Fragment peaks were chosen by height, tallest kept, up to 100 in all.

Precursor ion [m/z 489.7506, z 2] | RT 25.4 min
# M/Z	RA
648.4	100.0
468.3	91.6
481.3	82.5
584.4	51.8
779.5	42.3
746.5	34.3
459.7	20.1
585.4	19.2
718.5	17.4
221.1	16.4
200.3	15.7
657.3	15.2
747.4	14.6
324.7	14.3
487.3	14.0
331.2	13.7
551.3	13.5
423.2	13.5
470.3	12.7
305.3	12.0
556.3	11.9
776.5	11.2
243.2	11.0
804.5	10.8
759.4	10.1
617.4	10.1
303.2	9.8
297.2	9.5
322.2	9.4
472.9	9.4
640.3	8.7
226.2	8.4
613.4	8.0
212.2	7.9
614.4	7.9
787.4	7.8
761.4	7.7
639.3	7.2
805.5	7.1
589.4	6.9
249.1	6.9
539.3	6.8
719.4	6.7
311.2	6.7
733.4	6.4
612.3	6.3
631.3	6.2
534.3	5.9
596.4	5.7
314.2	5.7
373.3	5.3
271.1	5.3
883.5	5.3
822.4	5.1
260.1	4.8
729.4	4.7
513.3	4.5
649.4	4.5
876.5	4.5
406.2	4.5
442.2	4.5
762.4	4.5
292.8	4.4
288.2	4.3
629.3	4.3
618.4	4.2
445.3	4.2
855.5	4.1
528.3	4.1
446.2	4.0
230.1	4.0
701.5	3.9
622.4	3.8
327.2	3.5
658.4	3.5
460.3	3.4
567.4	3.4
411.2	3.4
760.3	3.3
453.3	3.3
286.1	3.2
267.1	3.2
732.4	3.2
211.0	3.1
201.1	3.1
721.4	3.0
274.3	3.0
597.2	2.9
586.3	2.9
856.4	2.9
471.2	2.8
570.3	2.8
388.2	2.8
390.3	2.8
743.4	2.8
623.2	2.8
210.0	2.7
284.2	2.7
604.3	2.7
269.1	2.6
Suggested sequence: [+43.0058]-RMPQTFR
Estimated confidence: fairly confident
Formula: C41H67N15O11S
Calculated mass: 977.4865 Da
Precursor error: +0.1 ppm
Share of listed intensity explained: 35%
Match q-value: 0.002
Precursor neutral mass: 977.487 Da
Order taken from the database: none
Peak labels:
322.2	y2
423.2	y3
551.3	y4
648.4	y5
324.7	y5++
779.5	y6
200.3	b1
331.2	b2
556.3	b4
657.3	b5
804.5	b6
305.3	y2-NH3
534.3	y4-NH3
631.3	y5-NH3
761.4	y6-H2O
314.2	b2-NH3
411.2	b3-NH3
539.3	b4-NH3
639.3	b5-H2O
640.3	b5-NH3
787.4	b6-NH3
303.2	a2
776.5	a6
649.4	y5 M+1
658.4	b5 M+1
805.5	b6 M+1

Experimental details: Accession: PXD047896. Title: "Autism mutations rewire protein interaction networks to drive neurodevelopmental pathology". organism=Homo sapiens. Experimental condition: method: Orbitrap Fusion Lumos, label-free. Digestion of the proteins employed trypsin. Fragmentation | HCD. Fragment tolerance: 0.5 m/z.